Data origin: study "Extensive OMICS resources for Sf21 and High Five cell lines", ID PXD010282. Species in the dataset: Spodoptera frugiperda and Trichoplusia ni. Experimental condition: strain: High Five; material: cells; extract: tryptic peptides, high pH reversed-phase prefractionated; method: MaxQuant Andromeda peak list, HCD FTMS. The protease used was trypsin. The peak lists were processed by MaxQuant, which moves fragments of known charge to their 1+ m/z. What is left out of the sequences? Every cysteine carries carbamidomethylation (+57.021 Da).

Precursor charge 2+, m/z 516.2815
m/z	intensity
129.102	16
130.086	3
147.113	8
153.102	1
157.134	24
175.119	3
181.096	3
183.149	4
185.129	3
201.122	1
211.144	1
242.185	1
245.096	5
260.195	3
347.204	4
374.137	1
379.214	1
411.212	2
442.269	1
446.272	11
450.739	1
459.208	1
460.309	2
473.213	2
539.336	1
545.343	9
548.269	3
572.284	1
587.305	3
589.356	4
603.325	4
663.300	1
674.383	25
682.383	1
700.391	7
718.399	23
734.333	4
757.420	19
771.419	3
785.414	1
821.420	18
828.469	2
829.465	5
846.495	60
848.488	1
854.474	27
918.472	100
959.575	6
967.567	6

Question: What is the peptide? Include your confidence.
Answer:
#1 LPM[Oxidation]EVVTAR, probability 99%

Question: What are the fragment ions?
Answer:
  175.119 y1
  183.149 a2
  201.122 internal-VT
  211.144 b2
  245.096 internal-PM[Oxidation]
  347.204 y3
  374.137 internal-PM[Oxidation]E
  379.214 y7-CH4SO²⁺
  411.212 y7²⁺
  446.272 y4
  450.739 y8-H2O²⁺
  545.343 y5
  674.383 y6
  757.420 y7-CH4SO
  821.420 y7
  854.474 y8-CH4SO
  918.472 y8

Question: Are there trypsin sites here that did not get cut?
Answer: Zero.